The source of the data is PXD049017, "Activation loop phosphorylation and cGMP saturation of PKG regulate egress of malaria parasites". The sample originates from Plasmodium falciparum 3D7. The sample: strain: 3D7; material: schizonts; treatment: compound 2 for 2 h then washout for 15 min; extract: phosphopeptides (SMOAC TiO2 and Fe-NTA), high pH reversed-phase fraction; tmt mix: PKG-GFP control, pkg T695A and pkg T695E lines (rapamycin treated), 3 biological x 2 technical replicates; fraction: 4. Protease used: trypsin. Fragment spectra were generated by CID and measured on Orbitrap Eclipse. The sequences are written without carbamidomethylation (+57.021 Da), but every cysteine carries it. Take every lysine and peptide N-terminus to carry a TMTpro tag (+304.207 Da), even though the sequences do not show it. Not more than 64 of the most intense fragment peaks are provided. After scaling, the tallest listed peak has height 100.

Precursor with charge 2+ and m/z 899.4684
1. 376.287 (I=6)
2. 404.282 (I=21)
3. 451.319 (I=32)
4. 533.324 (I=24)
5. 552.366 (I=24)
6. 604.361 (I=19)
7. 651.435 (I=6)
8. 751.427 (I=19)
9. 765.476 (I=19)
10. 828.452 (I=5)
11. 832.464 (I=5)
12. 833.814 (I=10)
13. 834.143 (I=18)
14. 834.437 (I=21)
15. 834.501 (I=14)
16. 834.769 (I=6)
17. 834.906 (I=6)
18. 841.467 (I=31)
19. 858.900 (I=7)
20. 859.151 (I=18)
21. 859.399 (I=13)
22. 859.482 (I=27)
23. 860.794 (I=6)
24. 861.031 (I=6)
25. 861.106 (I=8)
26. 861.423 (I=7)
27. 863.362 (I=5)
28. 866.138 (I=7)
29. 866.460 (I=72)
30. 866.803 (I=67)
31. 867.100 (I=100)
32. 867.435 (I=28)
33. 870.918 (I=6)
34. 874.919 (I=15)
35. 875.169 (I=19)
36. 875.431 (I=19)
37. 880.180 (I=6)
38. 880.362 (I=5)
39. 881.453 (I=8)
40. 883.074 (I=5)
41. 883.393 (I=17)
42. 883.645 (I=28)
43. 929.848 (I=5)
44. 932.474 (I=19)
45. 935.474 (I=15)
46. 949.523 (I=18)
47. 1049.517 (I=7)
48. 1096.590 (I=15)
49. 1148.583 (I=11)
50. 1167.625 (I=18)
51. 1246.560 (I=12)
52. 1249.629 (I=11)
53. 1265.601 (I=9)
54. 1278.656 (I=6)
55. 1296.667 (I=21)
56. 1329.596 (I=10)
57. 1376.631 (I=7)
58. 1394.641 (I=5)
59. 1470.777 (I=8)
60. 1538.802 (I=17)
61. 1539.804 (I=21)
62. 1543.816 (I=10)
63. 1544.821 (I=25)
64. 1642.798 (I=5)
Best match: VEAFDS(+79.97)NVTK (prob. 0.99)
Intensity explained: 41%
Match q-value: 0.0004
Stretches of unproven order: none
Fragment ions:
1. 376.287 (I=6) a(1)
2. 404.282 (I=21) b(1)
3. 451.319 (I=32) y(1)
4. 533.324 (I=24) b(2)
5. 552.366 (I=24) y(2)
6. 604.361 (I=19) b(3)
7. 651.435 (I=6) y(3)
8. 751.427 (I=19) b(4)
9. 765.476 (I=19) y(4)
10. 828.452 (I=5) n/a
11. 832.464 (I=5) n/a
12. 833.814 (I=10) n/a
13. 834.143 (I=18) n/a
14. 834.437 (I=21) n/a
15. 834.501 (I=14) y(5)-H3PO4
16. 834.769 (I=6) n/a
17. 834.906 (I=6) n/a
18. 841.467 (I=31) n/a
19. 858.900 (I=7) n/a
20. 859.151 (I=18) n/a
21. 859.399 (I=13) n/a
22. 859.482 (I=27) n/a
23. 860.794 (I=6) n/a
24. 861.031 (I=6) n/a
25. 861.106 (I=8) n/a
26. 861.423 (I=7) n/a
27. 863.362 (I=5) n/a
28. 866.138 (I=7) n/a
29. 866.460 (I=72) b(5)
30. 866.803 (I=67) n/a
31. 867.100 (I=100) n/a
32. 867.435 (I=28) n/a
33. 870.918 (I=6) n/a
34. 874.919 (I=15) n/a
35. 875.169 (I=19) n/a
36. 875.431 (I=19) n/a
37. 880.180 (I=6) n/a
38. 880.362 (I=5) n/a
39. 881.453 (I=8) n/a
40. 883.074 (I=5) n/a
41. 883.393 (I=17) n/a
42. 883.645 (I=28) n/a
43. 929.848 (I=5) n/a
44. 932.474 (I=19) y(5)
45. 935.474 (I=15) b(6)-H3PO4
46. 949.523 (I=18) y(6)-H3PO4
47. 1049.517 (I=7) b(7)-H3PO4
48. 1096.590 (I=15) y(7)-H3PO4
49. 1148.583 (I=11) b(8)-H3PO4
50. 1167.625 (I=18) y(8)-H3PO4
51. 1246.560 (I=12) b(8)
52. 1249.629 (I=11) b(9)-H3PO4
53. 1265.601 (I=9) y(8)
54. 1278.656 (I=6) n/a
55. 1296.667 (I=21) y(9)-H3PO4
56. 1329.596 (I=10) b(9)-H2O
57. 1376.631 (I=7) y(9)-H2O
58. 1394.641 (I=5) y(9)
59. 1470.777 (I=8) n/a
60. 1538.802 (I=17) n/a
61. 1539.804 (I=21) n/a
62. 1543.816 (I=10) n/a
63. 1544.821 (I=25) n/a
64. 1642.798 (I=5) n/a